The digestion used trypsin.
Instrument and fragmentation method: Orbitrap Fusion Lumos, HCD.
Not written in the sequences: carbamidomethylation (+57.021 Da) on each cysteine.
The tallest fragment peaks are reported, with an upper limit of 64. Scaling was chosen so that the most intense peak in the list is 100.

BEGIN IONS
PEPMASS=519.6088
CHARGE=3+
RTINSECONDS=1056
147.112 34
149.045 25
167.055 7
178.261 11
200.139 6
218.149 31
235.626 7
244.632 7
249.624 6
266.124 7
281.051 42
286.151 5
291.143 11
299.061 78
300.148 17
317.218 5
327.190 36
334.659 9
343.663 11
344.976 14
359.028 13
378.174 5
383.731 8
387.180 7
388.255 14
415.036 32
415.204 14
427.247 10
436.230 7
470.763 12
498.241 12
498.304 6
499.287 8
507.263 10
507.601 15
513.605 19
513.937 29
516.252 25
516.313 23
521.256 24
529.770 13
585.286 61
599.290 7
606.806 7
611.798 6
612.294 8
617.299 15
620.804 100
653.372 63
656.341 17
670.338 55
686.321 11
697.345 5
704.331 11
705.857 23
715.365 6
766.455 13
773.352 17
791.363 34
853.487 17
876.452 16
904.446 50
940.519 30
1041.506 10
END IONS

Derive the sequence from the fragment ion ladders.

Precursor m/z 519.6088, charge 3+, neutral mass 1555.805 Da.

The y ions, taken from the C-terminus, build up from water plus a proton (19.018):
y1 147.112: +128.094 = K
y2 218.149: +71.037 = A
y3 317.218: +99.069 = V
y4 388.255: +71.037 = A
y5 516.313: +128.058 = Q
y6 653.372: +137.059 = H
y7 766.455: +113.083 = L/I
y8 853.487: +87.032 = S
y9 940.519: +87.032 = S
From the last y ion to the whole peptide (MH+): 616.29 = a gap (residues unknown)

b-ion ladder, read starting at the N-terminus, from a single proton (1.007):
b? 415.204: +414.197 = a gap (residues unknown)
b? 516.252: +101.048 = T
b? 617.299: +101.047 = T
b? 704.331: +87.032 = S
b? 791.363: +87.032 = S
b? 904.446: +113.083 = L/I
b? 1041.506: +137.060 = H

That gives (414.197 Da)TTSSLHQAVAK; these steps do not settle the rest. I and L are not distinguished.

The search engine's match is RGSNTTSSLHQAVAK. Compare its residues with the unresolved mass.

RGSN weighs 414.198, for the gap of 414.197.
Its calculated mass is 1555.807 Da, and the precursor gives 1555.805.

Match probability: 0.99
Assignments: b12(2+) at 620.804; y6 at 653.372; b11(2+) at 585.286; b13(2+) at 670.338; b9 at 904.446; y6(2+) at 327.190; b8 at 791.363; y1 at 147.112; y2 at 218.149; y9 at 940.519; precursor-NH3(3+) at 513.937; b5 at 516.252; b10(2+) at 521.256; y5 at 516.313; b14(2+) at 705.857; precursor-H2O(3+) at 513.605; b6-H2O(2+) at 300.148; y8 at 853.487; b8-H2O at 773.352; a9 at 876.452; b6 at 617.299; b4 at 415.204; y4 at 388.255; y7 at 766.455; y9(2+) at 470.763; b5-H2O at 498.241; b7-H2O(2+) at 343.663; b7-H2O at 686.321; b7 at 704.331; b10 at 1041.506; y8(2+) at 427.247; y5-NH3 at 499.287; y7(2+) at 383.731; b12-NH3(2+) at 612.294; internal-HQAV at 436.230; b8-H2O(2+) at 387.180; internal-HQ at 266.124; b6-H2O at 599.290; b12-H2O(2+) at 611.798; y2-H2O at 200.139; b5-H2O(2+) at 249.624; y3 at 317.218; b14-NH3(2+) at 697.345